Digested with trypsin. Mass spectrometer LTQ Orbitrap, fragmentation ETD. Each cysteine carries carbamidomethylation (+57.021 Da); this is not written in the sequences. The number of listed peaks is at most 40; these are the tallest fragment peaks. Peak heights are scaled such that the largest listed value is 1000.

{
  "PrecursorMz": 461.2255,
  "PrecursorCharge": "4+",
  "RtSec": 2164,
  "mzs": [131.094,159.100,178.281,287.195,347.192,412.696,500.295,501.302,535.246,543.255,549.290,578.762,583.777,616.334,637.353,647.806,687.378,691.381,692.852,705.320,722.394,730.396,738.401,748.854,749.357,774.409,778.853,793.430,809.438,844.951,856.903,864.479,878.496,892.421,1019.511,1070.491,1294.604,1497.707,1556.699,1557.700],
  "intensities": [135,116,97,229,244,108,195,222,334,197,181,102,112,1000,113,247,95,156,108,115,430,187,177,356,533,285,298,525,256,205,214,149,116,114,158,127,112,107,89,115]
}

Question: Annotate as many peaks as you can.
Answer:
mz,ion
131.094,z1
287.195,z2
347.192,c3
412.696,z7^2
535.246,z10^2
549.290,z4
578.762,z11^2
583.777,c11^2
647.806,c13^2
687.378,c6
705.320,c14^2
748.854,z14^2
749.357,z14^2 M+1
774.409,c7
778.853,c15^2
856.903,c16^2
1019.511,c10
1070.491,z10+1
1294.604,c13
1497.707,z14+1
1556.699,c15
1557.700,c15 M+1

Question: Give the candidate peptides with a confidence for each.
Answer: SLERPSSSASM(ox)AGDFRK
Confidence: 99%

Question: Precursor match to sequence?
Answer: The m/z should be 461.2257 in theory, so the error is -0.5 ppm.

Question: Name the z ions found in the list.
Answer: z1, z2, z4, z7, z10, z11 and z14.

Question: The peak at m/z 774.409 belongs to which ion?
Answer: At m/z 774.409: c7, corresponding to the first 7 residues (SLERPSS), charge 1+.